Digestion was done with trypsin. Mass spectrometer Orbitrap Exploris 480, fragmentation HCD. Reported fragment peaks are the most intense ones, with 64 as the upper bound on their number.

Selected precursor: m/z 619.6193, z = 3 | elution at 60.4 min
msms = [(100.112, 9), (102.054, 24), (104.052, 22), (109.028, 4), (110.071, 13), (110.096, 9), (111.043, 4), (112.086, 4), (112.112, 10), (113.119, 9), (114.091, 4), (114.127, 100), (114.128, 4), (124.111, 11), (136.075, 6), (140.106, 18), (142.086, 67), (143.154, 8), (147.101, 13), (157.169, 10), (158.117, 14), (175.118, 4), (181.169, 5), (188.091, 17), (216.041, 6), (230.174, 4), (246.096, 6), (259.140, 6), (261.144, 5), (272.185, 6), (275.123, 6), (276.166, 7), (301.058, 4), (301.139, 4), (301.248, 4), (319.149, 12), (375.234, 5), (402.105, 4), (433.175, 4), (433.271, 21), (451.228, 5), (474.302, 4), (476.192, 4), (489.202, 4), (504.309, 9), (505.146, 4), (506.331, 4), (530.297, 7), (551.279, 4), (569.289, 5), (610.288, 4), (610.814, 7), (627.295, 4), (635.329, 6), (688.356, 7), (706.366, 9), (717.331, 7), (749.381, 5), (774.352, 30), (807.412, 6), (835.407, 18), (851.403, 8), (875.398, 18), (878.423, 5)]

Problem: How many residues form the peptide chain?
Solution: 13 residues in total.

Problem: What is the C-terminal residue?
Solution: R = arginine.

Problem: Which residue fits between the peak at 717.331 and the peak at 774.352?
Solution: The two peaks differ by 57.021; this matches glycine (G), residue mass 57.021.

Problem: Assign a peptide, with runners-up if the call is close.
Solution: (tmtpro)-QADSEM(ox)TGY(ph)VVTR (0.99)

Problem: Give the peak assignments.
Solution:
774.352 → y6
102.054 → immonium E
104.052 → immonium M
433.271 → b1
875.398 → y7
835.407 → b5
504.309 → b2
706.366 → b4
717.331 → y5
688.356 → b4-H2O
276.166 → y2
216.041 → immonium Y(ph)
136.075 → immonium Y
807.412 → a5
259.140 → y2-NH3
375.234 → y3
402.105 → internal TGY(ph)
474.302 → y4
175.118 → y1
112.086 → immonium R-NH3

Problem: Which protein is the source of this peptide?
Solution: Mitogen-activated protein kinase 12 (MAPK12, P53778), residues 177 to 189.

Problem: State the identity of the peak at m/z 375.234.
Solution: Assignment for m/z 375.234: y3, i.e. the last 3 residues (VTR), charge 1+.